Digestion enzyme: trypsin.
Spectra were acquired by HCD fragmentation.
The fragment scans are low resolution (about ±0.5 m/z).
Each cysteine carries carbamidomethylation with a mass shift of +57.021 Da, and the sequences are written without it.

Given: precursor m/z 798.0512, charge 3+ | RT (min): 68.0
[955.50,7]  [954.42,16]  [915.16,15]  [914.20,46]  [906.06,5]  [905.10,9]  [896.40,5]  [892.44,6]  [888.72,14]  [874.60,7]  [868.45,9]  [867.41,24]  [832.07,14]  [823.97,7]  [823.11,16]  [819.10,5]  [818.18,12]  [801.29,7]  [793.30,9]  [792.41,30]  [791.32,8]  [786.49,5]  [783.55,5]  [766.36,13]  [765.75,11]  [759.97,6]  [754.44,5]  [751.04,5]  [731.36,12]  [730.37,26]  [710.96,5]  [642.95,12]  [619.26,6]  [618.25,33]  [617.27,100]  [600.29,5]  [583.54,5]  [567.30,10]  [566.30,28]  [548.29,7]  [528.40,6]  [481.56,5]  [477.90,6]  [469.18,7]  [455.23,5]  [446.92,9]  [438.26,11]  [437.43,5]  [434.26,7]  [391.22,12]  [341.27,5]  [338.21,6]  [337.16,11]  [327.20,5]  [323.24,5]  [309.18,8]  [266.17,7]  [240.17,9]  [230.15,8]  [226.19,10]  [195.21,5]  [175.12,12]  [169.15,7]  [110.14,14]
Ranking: {"PPAATQPQTSETQTSHLPESER": "confident"}
Modifications: none | Error: +0.6 ppm | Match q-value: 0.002 | Termini: one end was not made by the enzyme | Order not shown by the fragments: P7-Q8, S10-E11, T12-T14, P18-E19, S20-E21
Peaks accounted for: 110.14: H immonium, 175.12: y1, 195.21: b2, 266.17: b3, 337.16: b4, 391.22: y3, 434.26: y7²⁺, 438.26: b5, 446.92: b9²⁺, 477.90: y8²⁺, 548.29: b6-H2O, 566.30: b6, 567.30: b6 isotope, 600.29: y5-NH3, 617.27: y5, 618.25: y5 isotope, 642.95: y11²⁺, 710.96: b14-H2O²⁺, 730.37: y6, 731.36: y6 isotope, 751.04: y13²⁺, 754.44: b15-H2O²⁺, 765.75: y21³⁺, 791.32: b8, 801.29: y14²⁺, 823.11: b16-H2O²⁺, 832.07: b16²⁺, 867.41: y7, 868.45: y7 isotope, 888.72: b17²⁺, 892.44: b9, 905.10: y16-H2O²⁺, 914.20: y16²⁺, 954.42: y8, 955.50: y8 isotope